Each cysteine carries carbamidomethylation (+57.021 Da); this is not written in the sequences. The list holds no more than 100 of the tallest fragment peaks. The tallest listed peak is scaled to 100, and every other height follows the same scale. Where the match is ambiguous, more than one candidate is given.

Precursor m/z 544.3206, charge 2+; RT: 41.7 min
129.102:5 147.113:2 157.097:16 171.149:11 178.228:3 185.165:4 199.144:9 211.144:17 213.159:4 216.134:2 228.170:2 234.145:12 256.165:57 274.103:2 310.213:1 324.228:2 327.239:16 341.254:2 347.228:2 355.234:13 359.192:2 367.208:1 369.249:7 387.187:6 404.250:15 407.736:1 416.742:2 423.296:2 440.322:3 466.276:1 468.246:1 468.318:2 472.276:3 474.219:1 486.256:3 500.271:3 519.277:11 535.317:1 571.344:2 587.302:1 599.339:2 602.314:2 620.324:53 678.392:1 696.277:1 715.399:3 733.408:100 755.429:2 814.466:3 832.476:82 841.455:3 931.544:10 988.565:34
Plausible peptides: {"VGVVITDGISK": 0.99}
Chemical formula: C48H86N12O16
Calculated monoisotopic mass: 1086.6285 Da
Explained intensity: 90%
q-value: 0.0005
Order not fixed by the main ion series: none
Fragment matches:
y1+ +K	147.113
y2+ +S	234.145
y3+ +I	347.228
y4+ +G	404.250
y5+ +D	519.277
y6+ +T	620.324
y7+ +I	733.408
y7++	367.208
y8+ +V	832.476
y8++	416.742
y9+ +V	931.544
y9++	466.276
y10+ +G	988.565
b2+ +VG	157.097
b3+ +V	256.165
b4+ +V	355.234
b5+ +I	468.318
y2-H2O+	216.134
y6-H2O+	602.314
y7-H2O+	715.399
y8-H2O+	814.466
y8-H2O++	407.736
a2+	129.102
a3+	228.170
a4+	327.239
a5+	440.322
p-H2O++	535.317
internal-VV-CO	171.149
internal-VI-CO	185.165
internal-VV	199.144
internal-VI	213.159
internal-TDG	274.103
internal-GVVI	369.249
internal-ITDG	387.187

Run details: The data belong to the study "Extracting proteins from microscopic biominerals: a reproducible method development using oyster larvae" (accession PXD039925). The sample material stems from Magallana hongkongensis. The sample: material: larval shell; time: larva. The proteins were cleaved with trypsin. Instrument: Orbitrap Fusion Lumos, HCD.